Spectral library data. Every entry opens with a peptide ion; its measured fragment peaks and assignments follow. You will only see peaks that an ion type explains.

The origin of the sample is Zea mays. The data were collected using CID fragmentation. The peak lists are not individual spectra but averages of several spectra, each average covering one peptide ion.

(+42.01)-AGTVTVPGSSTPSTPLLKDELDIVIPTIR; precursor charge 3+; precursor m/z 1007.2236
254.109 4 b3-18
272.119 6 b3
341.176 2 VPGS internal
343.191 2 a4
353.175 11 b4-18
371.186 11 b4
454.222 52 b5-18
472.232 19 b5
486.295 7 y4
553.289 100 b6-18
599.379 3 y5
668.354 1 b7
698.445 4 y6
706.400 1 y12^2+
811.531 3 y7
868.009 2 y15^2+
926.554 2 y8
1001.207 2 precursor-18^3+
1010.576 4 y18^2+
1061.100 2 y19^2+
1104.613 2 y20^2+
1148.130 1 y21^2+
1176.639 2 y22^2+
1216.162 2 y23-18^2+
1225.165 73 y23^2+
1274.700 4 y24^2+
1325.221 8 y25^2+
Conf.: 0.99